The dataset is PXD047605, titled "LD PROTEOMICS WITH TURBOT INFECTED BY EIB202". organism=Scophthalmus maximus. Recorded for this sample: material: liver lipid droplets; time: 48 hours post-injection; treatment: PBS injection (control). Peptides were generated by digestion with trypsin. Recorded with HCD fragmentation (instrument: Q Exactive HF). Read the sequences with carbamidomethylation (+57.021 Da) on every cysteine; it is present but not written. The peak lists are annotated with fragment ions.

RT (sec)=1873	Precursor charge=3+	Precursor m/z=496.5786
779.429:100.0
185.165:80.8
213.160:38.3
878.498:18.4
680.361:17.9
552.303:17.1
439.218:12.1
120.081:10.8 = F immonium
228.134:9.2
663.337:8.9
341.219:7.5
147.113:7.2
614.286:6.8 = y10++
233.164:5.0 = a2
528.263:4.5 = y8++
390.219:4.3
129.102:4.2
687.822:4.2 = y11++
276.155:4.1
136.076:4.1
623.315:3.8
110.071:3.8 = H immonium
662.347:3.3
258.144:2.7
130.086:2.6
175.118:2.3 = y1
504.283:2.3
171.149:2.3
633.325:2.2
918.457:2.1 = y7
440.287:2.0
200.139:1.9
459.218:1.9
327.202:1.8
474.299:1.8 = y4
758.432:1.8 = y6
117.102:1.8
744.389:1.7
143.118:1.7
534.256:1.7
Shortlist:
#1 LFGDHCFHLVSR	fairly high, 90%
PTMs: only the fixed ones; Precursor error: +0.0 ppm; Backbone bonds with an ion: 7 of 11; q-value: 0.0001
Further peaks fit a co-eluting peptide: LVVQLYEK, 2+, precursor 496.30. Ions: 147.11 [y1], 213.16 [b2], 276.16 [y2], 439.22 [y3], 440.29 [b4], 552.30 [y4], 680.36 [y5], 779.43 [y6], 878.50 [y7]